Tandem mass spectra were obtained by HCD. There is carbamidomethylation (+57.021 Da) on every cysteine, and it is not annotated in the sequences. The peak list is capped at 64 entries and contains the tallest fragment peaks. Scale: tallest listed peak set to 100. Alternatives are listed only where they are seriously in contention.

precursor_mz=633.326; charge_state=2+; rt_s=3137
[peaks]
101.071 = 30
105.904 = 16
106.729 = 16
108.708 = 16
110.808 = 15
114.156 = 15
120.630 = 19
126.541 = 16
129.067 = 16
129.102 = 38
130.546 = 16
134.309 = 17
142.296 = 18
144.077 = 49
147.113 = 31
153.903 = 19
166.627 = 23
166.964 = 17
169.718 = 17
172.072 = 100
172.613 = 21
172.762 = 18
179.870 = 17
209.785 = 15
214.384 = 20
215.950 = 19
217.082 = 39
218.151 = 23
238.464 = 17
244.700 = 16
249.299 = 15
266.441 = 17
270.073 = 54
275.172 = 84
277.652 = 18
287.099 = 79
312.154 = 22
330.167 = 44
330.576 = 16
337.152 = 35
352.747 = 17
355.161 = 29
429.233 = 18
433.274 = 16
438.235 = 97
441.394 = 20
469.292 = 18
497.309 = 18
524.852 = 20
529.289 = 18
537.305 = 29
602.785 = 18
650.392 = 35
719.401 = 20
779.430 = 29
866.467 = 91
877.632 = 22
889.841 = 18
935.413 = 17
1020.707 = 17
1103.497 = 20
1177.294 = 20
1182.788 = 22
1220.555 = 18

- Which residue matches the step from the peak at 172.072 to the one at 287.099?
  Measured gap 115.027 versus residue mass 115.027: a match to aspartate (D).

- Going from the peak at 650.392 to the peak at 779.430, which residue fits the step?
  That is a gap of 129.038, so it matches glutamate (E) (residue mass 129.043).

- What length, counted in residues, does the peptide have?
  Number of residues: 11.

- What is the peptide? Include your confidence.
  {"(carb)-QDISELVYGAK": "almost certain, 99%"}

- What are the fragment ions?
  * 101.071 = Imm-Q
* 129.067 = internal-GA
* 129.102 = y1-H2O
* 144.077 = a1
* 147.113 = y1
* 172.072 = b1
* 217.082 = internal-SE
* 218.151 = y2
* 270.073 = b2-NH3
* 275.172 = y3
* 287.099 = b2
* 312.154 = internal-ISE-H2O
* 330.167 = internal-ISE
* 429.233 = internal-SELV
* 438.235 = y4
* 537.305 = y5
* 650.392 = y6
* 779.430 = y7
* 866.467 = y8

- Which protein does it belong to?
  Antithrombin-III (SERPINC1, P01008), residues 191 to 201.

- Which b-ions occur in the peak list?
  b1 and b2.

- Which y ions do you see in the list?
  y1, y2, y3, y4, y5, y6, y7 and y8.